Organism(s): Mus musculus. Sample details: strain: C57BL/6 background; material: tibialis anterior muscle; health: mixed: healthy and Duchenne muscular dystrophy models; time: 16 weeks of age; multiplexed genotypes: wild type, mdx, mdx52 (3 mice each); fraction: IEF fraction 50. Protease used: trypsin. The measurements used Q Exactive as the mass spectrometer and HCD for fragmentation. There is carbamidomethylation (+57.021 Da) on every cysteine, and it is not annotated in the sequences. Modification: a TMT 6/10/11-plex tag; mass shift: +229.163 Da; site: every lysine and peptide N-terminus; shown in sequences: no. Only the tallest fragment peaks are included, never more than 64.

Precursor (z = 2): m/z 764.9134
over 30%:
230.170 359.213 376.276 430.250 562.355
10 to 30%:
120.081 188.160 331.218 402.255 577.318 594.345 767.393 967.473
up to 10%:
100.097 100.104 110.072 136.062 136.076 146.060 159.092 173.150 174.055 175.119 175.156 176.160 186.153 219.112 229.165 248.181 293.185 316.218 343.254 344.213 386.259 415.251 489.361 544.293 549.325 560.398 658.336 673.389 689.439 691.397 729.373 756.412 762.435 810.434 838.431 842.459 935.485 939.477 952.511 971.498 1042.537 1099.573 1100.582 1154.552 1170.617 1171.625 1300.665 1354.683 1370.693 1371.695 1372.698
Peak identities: y1 +K = 376.276, y2 +W = 562.355, y3 +E = 691.397, y4 +A = 762.435, y5 +W[Trp->Kynurenin] = 952.511, y6 +F = 1099.573, y7 +A = 1170.617, b1 +E = 359.213, b2 +A = 430.250, b3 +F = 577.318, b4 +W[Trp->Kynurenin] = 767.393, b5 +A = 838.431, b6 +E = 967.473, y3-H2O = 673.389, y5-NH3 = 935.485, a1 = 331.218, a2 = 402.255, a3 = 549.325, a5 = 810.434, a6 = 939.477, internal AF = 219.112, imm. F = 120.081, imm. W = 159.092, cleaved tag = 230.170, y6 M+1 = 1100.582
Call: EAFW[Trp->Kynurenin]AEWK (fairly confident)
PTMs: oxidation to kynurenine on W4 | Formula: C68[13C]8H107N13[15N]2O18 | Cleavages seen: 7 of 7